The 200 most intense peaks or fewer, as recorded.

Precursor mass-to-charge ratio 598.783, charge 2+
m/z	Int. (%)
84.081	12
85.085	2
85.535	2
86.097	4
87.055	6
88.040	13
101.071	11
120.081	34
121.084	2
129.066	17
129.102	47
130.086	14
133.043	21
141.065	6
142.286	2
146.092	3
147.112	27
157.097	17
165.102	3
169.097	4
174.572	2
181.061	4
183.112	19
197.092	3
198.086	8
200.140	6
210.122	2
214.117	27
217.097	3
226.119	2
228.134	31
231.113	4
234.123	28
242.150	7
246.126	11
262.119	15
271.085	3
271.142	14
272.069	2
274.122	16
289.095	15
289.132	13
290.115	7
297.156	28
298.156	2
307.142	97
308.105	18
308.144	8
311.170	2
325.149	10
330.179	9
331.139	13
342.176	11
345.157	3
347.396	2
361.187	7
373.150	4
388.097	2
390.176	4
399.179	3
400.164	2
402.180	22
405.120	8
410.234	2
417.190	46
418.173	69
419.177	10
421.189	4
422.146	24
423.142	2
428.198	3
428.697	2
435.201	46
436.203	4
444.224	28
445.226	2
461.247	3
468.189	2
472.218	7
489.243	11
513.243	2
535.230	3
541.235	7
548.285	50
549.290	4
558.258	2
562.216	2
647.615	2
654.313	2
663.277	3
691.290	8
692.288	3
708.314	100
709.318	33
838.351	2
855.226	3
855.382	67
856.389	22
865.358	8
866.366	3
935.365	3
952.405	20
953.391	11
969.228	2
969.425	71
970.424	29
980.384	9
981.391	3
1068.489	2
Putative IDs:
1) AGVNFC(cam)IQC(cam)K	confident
Mods: carbamidomethylation on C6 and carbamidomethylation on C9; Chemical formula: C50H81N15O15S2; Share of listed intensity explained: 83%; Bonds covered: 8 of 9; Order taken from the database: A1-G2
Labelled peaks:
84.08	immonium K-NH3
85.09	immonium K-NH3 M+1
86.10	immonium L/I
87.06	immonium N
101.07	a2
120.08	immonium F
121.08	immonium F M+1
129.07	b2
129.10	y1-H2O
130.09	y1-NH3
133.04	immonium C(cam)
147.11	y1
157.10	int(GV)
200.14	a3
210.12	b3-H2O
214.12	int(VN)
228.13	b3
234.12	int(NF-CO)
242.15	int(IQ)
246.13	int(C(cam)I-CO)
262.12	int(NF)
271.14	int(GVN)
274.12	int(C(cam)I)
289.10	int(QC(cam))
289.13	y2-H2O
290.12	y2-NH3
307.14	y2
308.11	int(FC(cam))
308.14	y2 M+1
325.15	b4-NH3
342.18	b4
361.19	int(VNF)
402.18	int(C(cam)IQ)
417.19	y3-H2O
418.17	y3-NH3
419.18	y3-NH3 M+1
421.19	int(FC(cam)I)
422.15	int(NFC(cam))
423.14	int(NFC(cam)) M+1
428.20	y6(2+)
428.70	y6(2+) M+1
435.20	y3
436.20	y3 M+1
461.25	a5
472.22	b5-NH3
489.24	b5
535.23	int(NFC(cam)I)
548.29	y4
549.29	y4 M+1
562.22	int(C(cam)IQC(cam))
691.29	y5-NH3
692.29	y5-NH3 M+1
708.31	y5
709.32	y5 M+1
838.35	y6-NH3
855.38	y6
856.39	y6 M+1
952.41	y7-NH3
969.43	y7
970.42	y7 M+1
1068.49	y8

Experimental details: Sample: Xenopus tropicalis. Acquired on LTQ Orbitrap Elite.